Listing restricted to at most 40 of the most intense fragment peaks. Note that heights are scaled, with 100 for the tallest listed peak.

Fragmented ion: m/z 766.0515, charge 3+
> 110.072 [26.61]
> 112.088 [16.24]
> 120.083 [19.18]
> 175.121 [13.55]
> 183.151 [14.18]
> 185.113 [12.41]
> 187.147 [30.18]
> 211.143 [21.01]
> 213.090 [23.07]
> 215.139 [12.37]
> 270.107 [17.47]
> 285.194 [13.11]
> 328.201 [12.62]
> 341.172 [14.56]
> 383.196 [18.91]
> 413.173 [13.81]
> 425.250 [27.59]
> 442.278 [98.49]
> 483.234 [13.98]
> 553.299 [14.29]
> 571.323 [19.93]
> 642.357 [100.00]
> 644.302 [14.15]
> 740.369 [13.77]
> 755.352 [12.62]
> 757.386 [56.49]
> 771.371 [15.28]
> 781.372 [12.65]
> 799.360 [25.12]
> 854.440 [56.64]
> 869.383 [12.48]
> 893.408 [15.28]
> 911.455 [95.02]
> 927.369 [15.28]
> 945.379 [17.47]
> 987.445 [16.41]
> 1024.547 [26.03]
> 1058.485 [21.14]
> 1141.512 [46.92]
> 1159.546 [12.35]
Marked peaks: 175.121 (y1) | 442.278 (y4) | 571.323 (y5) | 642.357 (y6) | 757.386 (y7) | 854.440 (y8) | 911.455 (y9) | 1024.547 (y10) | 215.139 (b2) | 799.360 (b7) | 987.445 (b9) | 1058.485 (b10) | 328.201 (y3-NH3) | 425.250 (y4-NH3) | 740.369 (y7-NH3) | 644.302 (b6-H2O) | 781.372 (b7-H2O) | 1141.512 (b11-H2O) | 187.147 (a2) | 213.090 (int. PD) | 270.107 (int. GPD) | 383.196 (int. LGPD) | 110.072 (immonium H) | 112.088 (immonium R-NH3) | 120.083 (immonium F)
Ranked matches:
1. LTGFENHMGATLLGPDAEPLGR [very strong, 99%]
Formula: C100H158N28O32S | Calculated monoisotopic mass: 2295.1318 Da | Precursor error: +0.4 ppm | Share of listed intensity explained: 79% | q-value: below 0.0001 | Taxon: Corynebacterium glutamicum | Measured neutral mass: 2295.133 Da

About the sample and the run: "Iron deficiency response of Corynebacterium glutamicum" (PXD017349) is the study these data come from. Taxonomy: Corynebacterium glutamicum ATCC 13032. Recorded for this sample: strain: ATCC 13032; genotype: wild type; material: cells; medium: glucose minimal medium; time: late exponential phase; treatment: regular iron; dose: 36 µM iron. Cleavage enzyme: trypsin. The data come from TripleTOF 6600.